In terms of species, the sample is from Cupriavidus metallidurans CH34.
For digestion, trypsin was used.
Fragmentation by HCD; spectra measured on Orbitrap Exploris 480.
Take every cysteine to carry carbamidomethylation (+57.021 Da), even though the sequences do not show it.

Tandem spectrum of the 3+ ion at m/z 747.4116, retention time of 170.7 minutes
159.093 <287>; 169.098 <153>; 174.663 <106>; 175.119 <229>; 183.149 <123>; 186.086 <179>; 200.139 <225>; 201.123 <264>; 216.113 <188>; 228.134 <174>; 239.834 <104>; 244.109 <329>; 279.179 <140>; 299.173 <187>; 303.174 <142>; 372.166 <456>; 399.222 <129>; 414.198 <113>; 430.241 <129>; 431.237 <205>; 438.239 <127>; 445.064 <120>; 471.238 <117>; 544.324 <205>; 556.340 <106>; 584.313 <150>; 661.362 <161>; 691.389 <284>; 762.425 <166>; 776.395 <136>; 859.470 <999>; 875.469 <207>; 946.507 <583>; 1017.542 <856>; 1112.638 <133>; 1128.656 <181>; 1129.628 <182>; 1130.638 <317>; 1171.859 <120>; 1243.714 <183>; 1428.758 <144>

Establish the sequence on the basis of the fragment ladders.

The precursor has m/z 747.4116 and charge 3+, which gives a neutral mass of 2239.213 Da.

y series, C-terminal end first, starting from the mass of water plus a proton (19.018):
y1 175.119: +156.101 = R
y ion 303.174: +128.055 = a mass that would fit Q, or A + G
y ion 431.237: +128.063 = Q
y ion 544.324: +113.087 = L/I
y ion 691.389: +147.065 = F
y ion 762.425: +71.036 = A
y ion 859.470: +97.045 = P
y ion 946.507: +87.037 = S
y ion 1017.542: +71.035 = A
y ion 1130.638: +113.096 = L/I
y ion 1243.714: +113.076 = L/I
MH+ exceeds the last y ion by 996.51, corresponding to a gap of unknown composition

b ladder as read from the N-terminus, with a proton (1.007) as the base:
b2 244.109: +243.102 = a mass that would fit D + Q, or E + N, or G + W
b3 372.166: +128.057 = Q
b4 471.238: +99.072 = V
b5 584.313: +113.075 = L/I

Between the cleavages of b 584.313 and y 1243.714, by the precursor mass: 413.20 = a gap of unknown composition

Partial sequence: <243.102>QVL<413.20>LLASPAFLQ<128.055>R. L is written for L/I.

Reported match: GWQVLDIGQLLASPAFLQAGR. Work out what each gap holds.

- GW: calculated 243.101, observed 243.102
- DIGQ: calculated 413.191, observed 413.20
- AG: calculated 128.059, observed 128.055
Calculated mass 2239.211 Da; observed 2239.213 Da.

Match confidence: high, 99%
Fragment annotation: 159.093 immonium W | 169.098 internal PA | 175.119 y_1 | 186.086 internal GQ | 200.139 internal QV-CO | 216.113 a_2 | 228.134 internal QV | 244.109 b_2 | 299.173 internal IGQ | 303.174 y_3 | 372.166 b_3 | 399.222 internal LDIG | 414.198 internal DIGQ | 430.241 y_8++ | 431.237 y_4 | 471.238 b_4 | 544.324 y_5 | 584.313 b_5 | 691.389 y_6 | 762.425 y_7 | 859.470 y_8 | 946.507 y_9 | 1017.542 y_10 | 1112.638 y_11-H2O | 1130.638 y_11 | 1243.714 y_12